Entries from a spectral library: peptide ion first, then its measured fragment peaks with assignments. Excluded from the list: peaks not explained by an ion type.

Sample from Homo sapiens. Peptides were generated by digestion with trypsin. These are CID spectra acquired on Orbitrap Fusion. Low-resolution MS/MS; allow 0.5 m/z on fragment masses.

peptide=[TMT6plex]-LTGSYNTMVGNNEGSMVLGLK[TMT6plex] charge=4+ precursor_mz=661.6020
376.23 84 y1
377.26 13 y1 isotope
483.82 29 b7(2+)
489.32 42 y2
490.33 8 y2 isotope
501.36 6 b3
546.33 100 y3
547.35 25 y3 isotope
549.34 35 b8(2+)
598.87 89 b9(2+)
627.43 15 b10(2+)
724.39 65 y12(2+)
732.56 18 b12-18(2+)
774.06 46 y13(2+)
934.53 24 b16-18(2+)
966.44 13 b7
967.47 4 b7 isotope
993.07 35 b17(2+)
1078.15 20 b19(2+)
Posterior probability: 99%

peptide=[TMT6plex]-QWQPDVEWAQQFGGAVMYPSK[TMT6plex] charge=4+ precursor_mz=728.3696
280.71 21 y3(2+)
362.23 9 y4(2+)
376.24 10 y1
463.30 11 y2
544.39 4 b2
560.31 100 y3
561.28 26 y3 isotope
643.50 21 y10(2+)
649.85 13 b8(2+)
672.40 15 b3
673.49 4 b3 isotope
685.54 22 b9(2+)
707.47 13 y11(2+)
723.41 10 y4
771.28 13 y12(2+)
813.58 17 b11(2+)
854.39 8 y5
855.40 4 y5 isotope
884.45 4 b5
887.05 21 b12(2+)
900.12 7 y14(2+)
979.63 28 b15(2+)
983.37 8 b6
1029.18 56 b16(2+)
1094.72 53 b17(2+)
1112.48 14 b7
1113.46 6 b7 isotope
1176.26 23 b18(2+)
1298.55 3 b8
Posterior probability: 99%